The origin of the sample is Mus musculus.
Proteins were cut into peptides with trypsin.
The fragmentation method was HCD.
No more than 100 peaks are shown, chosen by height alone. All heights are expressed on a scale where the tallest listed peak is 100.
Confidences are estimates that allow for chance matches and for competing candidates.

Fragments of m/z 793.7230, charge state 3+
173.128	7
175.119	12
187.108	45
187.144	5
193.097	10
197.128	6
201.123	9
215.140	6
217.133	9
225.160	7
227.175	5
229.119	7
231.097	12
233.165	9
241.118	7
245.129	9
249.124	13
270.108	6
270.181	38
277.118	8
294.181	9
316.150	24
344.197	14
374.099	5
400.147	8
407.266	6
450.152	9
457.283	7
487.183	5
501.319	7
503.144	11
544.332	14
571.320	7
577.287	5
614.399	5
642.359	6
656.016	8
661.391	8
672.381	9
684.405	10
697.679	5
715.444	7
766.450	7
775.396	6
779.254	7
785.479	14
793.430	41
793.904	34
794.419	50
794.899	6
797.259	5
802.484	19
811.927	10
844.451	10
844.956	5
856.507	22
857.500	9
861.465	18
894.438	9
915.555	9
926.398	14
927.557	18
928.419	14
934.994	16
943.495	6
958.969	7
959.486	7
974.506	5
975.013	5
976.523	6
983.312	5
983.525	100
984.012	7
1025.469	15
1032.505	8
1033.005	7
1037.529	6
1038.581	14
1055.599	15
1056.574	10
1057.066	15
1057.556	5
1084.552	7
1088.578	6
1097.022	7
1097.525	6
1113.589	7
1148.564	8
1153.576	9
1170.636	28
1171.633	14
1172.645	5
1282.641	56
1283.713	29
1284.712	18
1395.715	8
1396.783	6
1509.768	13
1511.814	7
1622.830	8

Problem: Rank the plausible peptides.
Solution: {"SVEFEEM[Oxidation]DILDQAALQHLFK": 0.99}

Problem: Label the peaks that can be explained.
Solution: 294.181 y2 +FK, 407.266 y3 +L, 544.332 y4 +H, 672.381 y5 +Q, 785.479 y6 +L, 856.507 y7 +A, 927.557 y8 +A, 1055.599 y9 +Q, 1170.636 y10 +D, 1283.713 y11 +L, 642.359 y11++, 1396.783 y12 +I, 1511.814 y13 +D, 894.438 y15++ +EM[Oxidation], 958.969 y16++ +E, 1032.505 y17++ +F, 1097.022 y18++ +E, 187.108 b2 +SV, 316.150 b3 +E, 1038.581 y9-NH3, 1033.005 y17++ M+1, 1097.525 y18++ M+1, 1171.633 y10 M+1, 1172.645 y10 M+2, 1284.712 y11 M+1

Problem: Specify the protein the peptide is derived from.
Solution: UDP-glucose 4-epimerase (Gale, Q8R059), residues 58 to 77.